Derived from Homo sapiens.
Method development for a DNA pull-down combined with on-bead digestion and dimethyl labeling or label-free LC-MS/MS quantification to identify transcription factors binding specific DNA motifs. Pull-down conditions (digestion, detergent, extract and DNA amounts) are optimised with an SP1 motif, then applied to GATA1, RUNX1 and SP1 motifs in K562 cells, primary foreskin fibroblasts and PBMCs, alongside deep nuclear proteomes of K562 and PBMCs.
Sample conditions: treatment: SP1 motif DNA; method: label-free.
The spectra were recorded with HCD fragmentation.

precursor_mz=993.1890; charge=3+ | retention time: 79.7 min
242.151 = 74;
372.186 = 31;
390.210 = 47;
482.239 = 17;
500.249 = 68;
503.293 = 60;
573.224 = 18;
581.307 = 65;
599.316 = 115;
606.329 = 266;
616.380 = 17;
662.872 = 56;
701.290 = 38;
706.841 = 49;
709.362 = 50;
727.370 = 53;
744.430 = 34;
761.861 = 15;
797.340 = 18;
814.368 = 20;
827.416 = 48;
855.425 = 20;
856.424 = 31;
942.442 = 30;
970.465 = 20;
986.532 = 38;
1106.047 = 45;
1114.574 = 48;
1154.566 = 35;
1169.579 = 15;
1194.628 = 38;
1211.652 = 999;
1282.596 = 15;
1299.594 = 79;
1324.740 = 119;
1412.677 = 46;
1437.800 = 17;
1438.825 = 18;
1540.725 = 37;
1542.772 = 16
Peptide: AATGAQVQQDGSGQIQIIPGANQQIITNR (0.99)
Theoretical neutral mass: 2976.5377 Da
Error: +2.5 ppm
What each peak is: 390.210 y(3), 503.293 y(4), 616.380 y(5), 744.430 y(6), 986.532 y(8), 1211.652 y(11), 606.329 y(11) 2+, 1324.740 y(12), 662.872 y(12) 2+, 1437.800 y(13), 372.186 b(5), 500.249 b(6), 599.316 b(7), 727.370 b(8), 855.425 b(9), 970.465 b(10), 1299.594 b(14), 1412.677 b(15), 1540.725 b(16), 1194.628 y(11)-NH3, 482.239 b(6)-H2O, 581.307 b(7)-H2O, 709.362 b(8)-H2O, 242.151 int. QI